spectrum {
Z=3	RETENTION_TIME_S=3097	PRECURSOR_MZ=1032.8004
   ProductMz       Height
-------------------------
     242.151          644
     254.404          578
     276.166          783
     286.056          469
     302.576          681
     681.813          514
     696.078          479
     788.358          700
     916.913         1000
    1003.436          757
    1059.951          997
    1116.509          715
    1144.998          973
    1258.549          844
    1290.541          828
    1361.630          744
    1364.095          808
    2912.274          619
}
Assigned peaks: 276.166 is y2 +TR, 1361.630 is y11, 788.358 is y13 2+ +VD, 916.913 is y16 2+ +AAD, 1059.951 is y19 2+ +NGD, 1116.509 is y20 2+ +L, 1144.998 is y21 2+ +G, 1290.541 is y24 2+ +GSM[Oxidation], 1364.095 is y25 2+ +F, 242.151 is b3 +AAV, 1258.549 is y24-CH4SO 2+
Likeliest peptide: AAVQFGSM[Oxidation]GLNGDAADVDIDENREEAETR
Assignment confidence: 0.90
Alternative assignments: -
Precursor mass error: +1.8 ppm
Share of listed intensity explained: 69%
Source protein: RNA polymerase II degradation factor 1 (ASPBRDRAFT_117017, A0A1L9UWI9)
Taxon: Aspergillus brasiliensis

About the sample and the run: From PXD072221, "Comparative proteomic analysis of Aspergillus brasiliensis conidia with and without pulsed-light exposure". Biological source: Aspergillus brasiliensis CBS 101740. Sample details: strain: CBS 101740; material: conidia; treatment: untreated control; dose: 0 J/cm2. Cleavage enzyme: trypsin. The measurements were made on Q Exactive HF.